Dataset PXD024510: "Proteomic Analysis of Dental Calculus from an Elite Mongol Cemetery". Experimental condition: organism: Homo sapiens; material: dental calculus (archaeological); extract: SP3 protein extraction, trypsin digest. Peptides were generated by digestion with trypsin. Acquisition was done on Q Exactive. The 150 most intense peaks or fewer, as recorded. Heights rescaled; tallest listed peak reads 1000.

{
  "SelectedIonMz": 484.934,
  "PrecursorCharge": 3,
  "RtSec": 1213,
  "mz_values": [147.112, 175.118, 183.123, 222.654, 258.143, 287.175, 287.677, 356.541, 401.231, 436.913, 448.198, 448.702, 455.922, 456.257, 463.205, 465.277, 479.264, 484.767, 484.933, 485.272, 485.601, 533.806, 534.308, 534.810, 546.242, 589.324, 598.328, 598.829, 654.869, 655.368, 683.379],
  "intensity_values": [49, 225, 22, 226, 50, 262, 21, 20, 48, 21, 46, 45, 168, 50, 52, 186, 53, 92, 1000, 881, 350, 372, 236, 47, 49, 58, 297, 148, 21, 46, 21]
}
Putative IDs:
1) SGLEHKIDELRR - 99%
Modifications: none
Theoretical neutral mass: 1451.7845 Da
Intensity explained: 84%
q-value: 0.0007
Labelled peaks: y1+ (175.118) | y3++ (222.654) | y4++ (287.175) | y6++ (401.231) | y7++ (465.277) | y8++ (533.806) | y9++ (598.328) | y10++ (654.869) | y10+++ (436.913) | y11++ (683.379) | y11+++ (455.922) | b3+ (258.143) | y9-H2O++ (589.324) | precursor+++ (484.933) | y4++ isotope (287.677) | y11+++ isotope (456.257) | precursor+++ isotope (485.272) | y8++ isotope (534.308) | y8++ 2nd isotope (534.810) | y9++ isotope (598.829)